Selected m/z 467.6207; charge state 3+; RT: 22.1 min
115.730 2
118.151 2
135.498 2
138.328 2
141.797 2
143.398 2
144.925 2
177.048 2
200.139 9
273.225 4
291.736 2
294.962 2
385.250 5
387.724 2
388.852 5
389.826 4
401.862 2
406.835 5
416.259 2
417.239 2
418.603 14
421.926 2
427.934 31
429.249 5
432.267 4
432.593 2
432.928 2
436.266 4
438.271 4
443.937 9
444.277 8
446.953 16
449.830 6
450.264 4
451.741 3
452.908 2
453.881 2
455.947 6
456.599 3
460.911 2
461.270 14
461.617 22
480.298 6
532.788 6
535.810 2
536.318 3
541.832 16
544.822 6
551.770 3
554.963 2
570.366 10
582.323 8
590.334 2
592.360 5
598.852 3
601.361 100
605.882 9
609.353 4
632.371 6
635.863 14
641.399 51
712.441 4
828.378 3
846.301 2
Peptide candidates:
- AKLEKAKAKELAT: near certain, 99%
Modified residues: none
Molecular formula: C62H113N17O19
Calculated mass: 1399.8399 Da
Mass error: +0.3 ppm
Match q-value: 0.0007
Order not shown by the fragments: A1-K2, A8-L11, A12-T13
Annotated peaks:
b2: 200.139
b7++: 385.250
prec-H2O+++: 461.617
y9++: 480.298
y10-H2O++: 535.810
y10++: 544.822
b5: 570.366
y11-H2O++: 592.360
y11++: 601.361
b11++: 605.882
b6: 641.399

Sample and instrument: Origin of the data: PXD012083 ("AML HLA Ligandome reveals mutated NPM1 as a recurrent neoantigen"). The sample analysed here came from Homo sapiens. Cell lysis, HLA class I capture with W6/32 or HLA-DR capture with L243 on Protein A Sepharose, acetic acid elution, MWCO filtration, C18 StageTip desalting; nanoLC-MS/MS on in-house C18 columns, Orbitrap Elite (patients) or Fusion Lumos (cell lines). Sample conditions: material: peripheral blood mononuclear cells; clinical group: acute myeloid leukemia; extract: HLA-bound peptides (immunoprecipitation). Protease: none. Precursor fragmentation: CID.